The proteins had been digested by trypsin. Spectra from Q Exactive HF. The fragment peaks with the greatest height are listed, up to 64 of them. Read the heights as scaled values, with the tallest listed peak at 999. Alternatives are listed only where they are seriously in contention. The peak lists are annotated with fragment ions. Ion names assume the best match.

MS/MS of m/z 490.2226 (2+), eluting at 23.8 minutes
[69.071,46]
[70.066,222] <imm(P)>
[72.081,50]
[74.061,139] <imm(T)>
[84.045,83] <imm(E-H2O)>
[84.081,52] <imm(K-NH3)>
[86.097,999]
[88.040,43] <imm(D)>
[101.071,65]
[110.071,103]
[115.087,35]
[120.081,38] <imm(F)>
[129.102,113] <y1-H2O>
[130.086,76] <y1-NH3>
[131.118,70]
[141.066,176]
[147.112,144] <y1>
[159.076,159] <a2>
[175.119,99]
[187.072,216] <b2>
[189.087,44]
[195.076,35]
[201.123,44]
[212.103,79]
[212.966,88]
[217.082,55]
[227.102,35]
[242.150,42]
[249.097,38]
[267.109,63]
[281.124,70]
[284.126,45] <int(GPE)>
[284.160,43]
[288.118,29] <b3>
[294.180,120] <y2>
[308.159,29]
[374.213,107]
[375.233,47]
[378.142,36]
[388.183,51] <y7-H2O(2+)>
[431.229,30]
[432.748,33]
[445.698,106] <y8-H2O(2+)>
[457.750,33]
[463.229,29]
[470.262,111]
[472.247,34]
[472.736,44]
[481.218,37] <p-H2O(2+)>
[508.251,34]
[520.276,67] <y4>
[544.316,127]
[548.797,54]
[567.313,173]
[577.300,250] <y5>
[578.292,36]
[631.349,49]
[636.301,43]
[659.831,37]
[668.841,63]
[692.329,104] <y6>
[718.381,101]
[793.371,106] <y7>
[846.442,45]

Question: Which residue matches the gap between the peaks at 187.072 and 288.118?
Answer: Spacing 101.046 -> threonine (T), residue mass 101.048.

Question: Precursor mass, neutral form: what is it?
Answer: The m/z less the proton mass (1.00728), all multiplied by 2, is 978.431 Da.

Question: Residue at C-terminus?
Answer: Lysine [K].

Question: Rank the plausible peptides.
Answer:
- ADTDGPEFK, 99%
Apparently also in the isolation window: IQEHLQSSGLAQR, 3+, precursor 489.60. Ions: y1 = 175.119, b2 = 242.150, y3 = 374.213, b4 = 508.251, y5 = 544.316, y6 = 631.349, y7 = 718.381, y8 = 846.442